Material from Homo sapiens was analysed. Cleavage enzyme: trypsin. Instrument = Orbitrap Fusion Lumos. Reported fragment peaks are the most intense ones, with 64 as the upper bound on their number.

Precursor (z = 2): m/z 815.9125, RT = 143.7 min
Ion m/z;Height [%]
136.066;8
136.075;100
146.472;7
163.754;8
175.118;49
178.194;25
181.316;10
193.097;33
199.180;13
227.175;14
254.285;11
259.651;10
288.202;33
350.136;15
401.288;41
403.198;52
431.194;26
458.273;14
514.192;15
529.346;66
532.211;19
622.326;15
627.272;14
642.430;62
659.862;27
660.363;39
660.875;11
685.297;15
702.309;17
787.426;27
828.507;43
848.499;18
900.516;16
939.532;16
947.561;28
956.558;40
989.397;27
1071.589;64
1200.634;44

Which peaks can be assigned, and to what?
175.118	y1 +R
288.202	y2 +L
401.288	y3 +L
529.346	y4 +Q
642.430	y5 +L
828.507	y6 +W
956.558	y7 +Q
1071.589	y8 +D
1200.634	y9 +E
431.194	b4
989.397	b8
939.532	y7-NH3
193.097	b2-H2O
403.198	a4
199.180	internal LL-CO
227.175	internal LL
350.136	internal GYE
136.075	imm Y

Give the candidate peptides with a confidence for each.
[Gln->pyro-Glu]-QVGYEDQWLQLLR, firm, 99%

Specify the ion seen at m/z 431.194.
Identity of m/z 431.194: b4 - the first 4 residues (QVGY), charge 1+.

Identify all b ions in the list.
b4 and b8.

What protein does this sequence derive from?
Multifunctional procollagen lysine hydroxylase and glycosyltransferase LH3 (PLOD3, O60568), residues 616 to 628.